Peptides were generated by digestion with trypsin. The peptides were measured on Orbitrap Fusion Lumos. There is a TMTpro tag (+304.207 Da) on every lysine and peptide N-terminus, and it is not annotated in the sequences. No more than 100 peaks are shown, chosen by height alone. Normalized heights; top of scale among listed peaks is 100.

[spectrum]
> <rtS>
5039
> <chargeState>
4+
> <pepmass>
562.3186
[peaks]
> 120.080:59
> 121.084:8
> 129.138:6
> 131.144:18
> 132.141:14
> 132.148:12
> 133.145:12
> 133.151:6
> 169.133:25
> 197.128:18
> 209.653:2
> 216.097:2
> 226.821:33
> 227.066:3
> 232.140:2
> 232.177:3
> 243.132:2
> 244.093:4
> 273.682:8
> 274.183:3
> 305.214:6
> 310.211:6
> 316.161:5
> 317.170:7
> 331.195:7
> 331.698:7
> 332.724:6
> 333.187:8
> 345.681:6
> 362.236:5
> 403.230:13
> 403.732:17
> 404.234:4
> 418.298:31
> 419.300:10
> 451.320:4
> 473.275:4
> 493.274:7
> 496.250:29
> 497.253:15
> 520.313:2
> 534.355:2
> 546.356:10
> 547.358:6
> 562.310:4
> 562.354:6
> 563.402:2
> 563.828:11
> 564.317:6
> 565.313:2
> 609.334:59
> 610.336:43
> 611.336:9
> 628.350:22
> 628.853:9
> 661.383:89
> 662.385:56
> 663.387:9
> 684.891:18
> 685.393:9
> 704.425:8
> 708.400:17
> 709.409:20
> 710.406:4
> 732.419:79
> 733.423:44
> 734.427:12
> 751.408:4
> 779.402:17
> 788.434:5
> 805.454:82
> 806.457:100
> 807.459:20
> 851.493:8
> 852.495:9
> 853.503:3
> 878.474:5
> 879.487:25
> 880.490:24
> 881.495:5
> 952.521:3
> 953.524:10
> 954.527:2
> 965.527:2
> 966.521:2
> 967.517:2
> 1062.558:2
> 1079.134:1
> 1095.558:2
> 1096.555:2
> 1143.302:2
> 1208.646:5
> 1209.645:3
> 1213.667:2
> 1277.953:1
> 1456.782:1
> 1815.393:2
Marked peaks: 232.140 y_2, 332.724 y_3^2, 520.313 y_6^2, 628.350 y_8^2, 684.891 y_9^2, 362.236 b_1, 493.274 b_2, 564.317 b_3, 779.402 b_6, 878.474 b_7, 751.408 a_6, 120.080 imm F, 305.214 tag ion, 129.138 tag reporter, 131.144 tag reporter, 132.141 tag reporter, 132.148 tag reporter, 133.145 tag reporter, 133.151 tag reporter, 121.084 imm F M+1, 628.853 y_8^2 M+1, 685.393 y_9^2 M+1
Interpretation: GMASGAVIESFLDKGR, probability 0.99
Monoisotopic mass: 2245.2386 Da; Bonds covered: 9 of 15; Residues the ladder does not order: S4-A6, E9-S10, F11-D13, G15-R16
Further peaks fit a co-eluting peptide: LQDAFPVLYTGR (3+), giving 333.187 y_3, 496.250 y_4, 546.356 b_2, 609.334 y_5, 661.383 b_3, 708.400 y_6, 732.419 b_4, 805.454 y_7, 879.487 b_5, 952.521 y_8